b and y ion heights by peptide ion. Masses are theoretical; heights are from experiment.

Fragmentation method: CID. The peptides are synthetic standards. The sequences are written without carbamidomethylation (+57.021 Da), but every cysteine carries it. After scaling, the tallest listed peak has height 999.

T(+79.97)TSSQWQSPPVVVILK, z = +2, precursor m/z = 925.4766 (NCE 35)
260.197[20] <y2>
283.069[30] <b2>
373.281[140] <y3>
432.799[30] <y8++>
457.133[20] <b4>
472.349[100] <y4>
571.418[120] <y5>
585.192[110] <b5>
633.384[120] <y11++>
670.486[50] <y6>
697.414[180] <y12++>
740.930[370] <y13++>
767.539[150] <y7>
771.271[100] <b6>
784.446[370] <y14++>
834.970[100] <y15++>
864.592[999] <y8>
899.329[260] <b7>
951.624[859] <y9>
986.362[100] <b8>
1079.682[490] <y10>
1083.414[50] <b9>
1265.762[669] <y11>
1279.535[40] <b11>
1378.604[50] <b12>
1393.820[60] <y12>
1477.672[90] <b13>
1480.852[40] <y13>
1590.756[20] <b14>
1703.840[20] <b15>

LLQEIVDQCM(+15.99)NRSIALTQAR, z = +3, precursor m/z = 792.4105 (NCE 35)
355.234[60] <b3>
374.215[20] <y3>
475.262[110] <y4>
484.277[120] <b4>
508.304[50] <y9++>
565.325[60] <y10++>
588.346[120] <y5>
597.361[180] <b5>
638.843[40] <y11++>
659.383[470] <y6>
696.429[180] <b6>
718.858[340] <y12++>
758.866[160] <b12++>
772.468[110] <y7>
782.888[260] <y13++>
802.382[50] <b13++>
811.456[40] <b7>
840.401[739] <y14++>
858.924[70] <b14++>
859.500[220] <y8>
889.935[999] <y15++>
894.443[150] <b15++>
939.515[80] <b8>
946.477[340] <y16++>
950.985[90] <b16++>
1001.508[50] <b17++>
1010.999[470] <y17++>
1065.538[30] <b18++>
1075.028[370] <y18++>
1099.545[30] <b9>
1101.056[20] <b19++>
1131.570[20] <y19++>
1360.624[20] <b11>

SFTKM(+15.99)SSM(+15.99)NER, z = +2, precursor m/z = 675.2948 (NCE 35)
336.155[77] <b3>
418.204[154] <y3>
464.250[154] <b4>
466.696[77] <b8++>
507.721[230] <y8++>
558.245[538] <y9++>
611.286[999] <b5>
631.779[154] <y10++>
652.272[461] <y5>
739.304[922] <y6>
886.339[768] <y7>
1115.482[154] <y9>

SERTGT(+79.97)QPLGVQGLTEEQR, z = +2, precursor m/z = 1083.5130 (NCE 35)
303.178[10] <y2>
373.183[40] <b3>
432.220[70] <y3>
525.734[10] <b9++>
530.275[40] <y9++>
558.786[10] <y10++>
561.263[50] <y4>
615.328[130] <y11++>
662.310[70] <y5>
663.854[30] <y12++>
667.809[30] <b12++>
696.319[20] <b13++>
712.266[30] <b6>
727.884[40] <y13++>
775.394[40] <y6>
818.391[30] <y14++>
832.416[190] <y7>
840.325[210] <b7>
846.901[20] <y15++>
932.428[50] <b17++>
937.378[20] <b8>
960.474[90] <y8>
975.476[250] <y17++>
1039.997[150] <y18++>
1050.462[160] <b9>
1059.543[170] <y9>
1116.564[140] <y10>
1206.551[80] <b11>
1229.648[20] <y11>
1326.701[999] <y12>
1334.610[80] <b12>
1454.760[549] <y13>
1504.716[30] <b14>
1605.763[20] <b15>
1635.774[20] <y14>
1734.806[40] <b16>
1793.843[30] <y16>
1863.848[40] <b17>
1991.907[10] <b18>

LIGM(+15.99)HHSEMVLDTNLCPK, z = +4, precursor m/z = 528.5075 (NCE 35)
227.175[111] <b2>
244.166[111] <y2>
259.144[28] <y4++>
316.165[83] <y5++>
366.689[166] <y6++>
404.196[361] <y3>
422.211[361] <b11+++>
424.203[83] <y7++>
461.216[278] <b8++>
494.236[500] <b13+++>
515.246[222] <y13+++>
517.280[749] <y4>
560.933[55] <y14+++>
569.945[222] <b15+++>
576.270[916] <b10++>
595.799[28] <y10++>
623.288[999] <b16+++>
628.952[361] <y16+++>
631.323[250] <y5>
632.812[389] <b11++>
655.639[55] <b17+++>
660.320[83] <y11++>
666.646[83] <y17+++>
690.326[500] <b12++>
732.371[111] <y6>
740.850[222] <b13++>
772.366[250] <y13++>
797.871[333] <b14++>
840.895[55] <y14++>
847.398[111] <y7>
854.413[55] <b15++>
942.924[55] <y16++>

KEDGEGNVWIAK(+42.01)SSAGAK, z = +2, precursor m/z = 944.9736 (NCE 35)
275.171[30] <y3>
346.208[50] <y4>
373.172[130] <b3>
433.241[100] <y5>
437.753[10] <y9++>
520.273[300] <y6>
559.236[120] <b5>
564.770[20] <b10++>
580.327[10] <y11++>
616.257[40] <b6>
665.859[20] <y13++>
685.341[70] <b12++>
690.378[260] <y7>
728.857[60] <b13++>
730.300[80] <b7>
761.415[809] <y8>
772.373[20] <b14++>
807.892[20] <b15++>
816.405[60] <y16++>
829.369[310] <b8>
836.402[30] <b16++>
871.921[70] <b17++>
874.499[500] <y9>
880.926[90] <y17++>
1015.448[220] <b9>
1060.579[999] <y10>
1128.532[460] <b10>
1159.647[240] <y11>
1199.569[180] <b11>
1273.690[110] <y12>
1330.711[370] <y13>
1369.675[230] <b12>
1456.707[100] <b13>
1459.754[50] <y14>
1516.775[380] <y15>
1543.739[50] <b14>
1614.776[80] <b15>
1631.802[150] <y16>
1671.797[50] <b16>
1742.834[80] <b17>
1760.845[70] <y17>